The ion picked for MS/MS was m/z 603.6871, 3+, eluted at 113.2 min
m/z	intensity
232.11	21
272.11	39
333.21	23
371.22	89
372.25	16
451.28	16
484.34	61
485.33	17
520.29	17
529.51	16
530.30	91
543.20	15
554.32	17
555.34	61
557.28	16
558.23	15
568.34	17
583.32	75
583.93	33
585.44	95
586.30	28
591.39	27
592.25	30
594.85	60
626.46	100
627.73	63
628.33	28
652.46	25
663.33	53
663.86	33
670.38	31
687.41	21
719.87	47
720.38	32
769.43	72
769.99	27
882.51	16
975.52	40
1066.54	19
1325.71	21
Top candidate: SGALDLIVIDSVAALVPR
Confidence: near certain, 99%
PTMs: none
Elemental formula: C81H141N21O25
Error: -0.7 ppm
Bond coverage: 9 of 17
Protein match: Protein RecA (recA, A0ABY3WGF8)
Protein positions: 135-152
Observed mass: 1808.039 Da
Residues the ladder does not order: S1-L6, V8-I9, D10-S11, P17-R18
Ions assigned:
232.11	21	?
272.11	39	y_2
333.21	23	?
371.22	89	y_3
372.25	16	y_3 iso1
451.28	16	?
484.34	61	y_4
485.33	17	y_4 iso1
520.29	17	?
529.51	16	?
530.30	91	?
543.20	15	b_11++
554.32	17	?
555.34	61	y_5
557.28	16	b_6
558.23	15	?
568.34	17	?
583.32	75	b_12-H2O++
583.93	33	?
585.44	95	?
586.30	28	?
591.39	27	?
592.25	30	b_12++
594.85	60	?
626.46	100	y_6
627.73	63	b_13++
628.33	28	?
652.46	25	?
663.33	53	b_14++
663.86	33	?
670.38	31	b_7
687.41	21	?
719.87	47	b_15++
720.38	32	?
769.43	72	b_8 or b_16++
769.99	27	?
882.51	16	b_9
975.52	40	?
1066.54	19	b_11-H2O
1325.71	21	b_14

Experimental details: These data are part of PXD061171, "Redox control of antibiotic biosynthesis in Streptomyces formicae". The sample was prepared from Streptomyces formicae. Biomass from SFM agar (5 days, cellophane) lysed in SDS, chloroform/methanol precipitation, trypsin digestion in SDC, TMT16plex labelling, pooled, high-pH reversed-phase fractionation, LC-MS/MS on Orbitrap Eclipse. Digestion: trypsin. Spectra from Orbitrap Eclipse, fragmentation method CID. The fragment scans are low resolution (about ±0.5 m/z).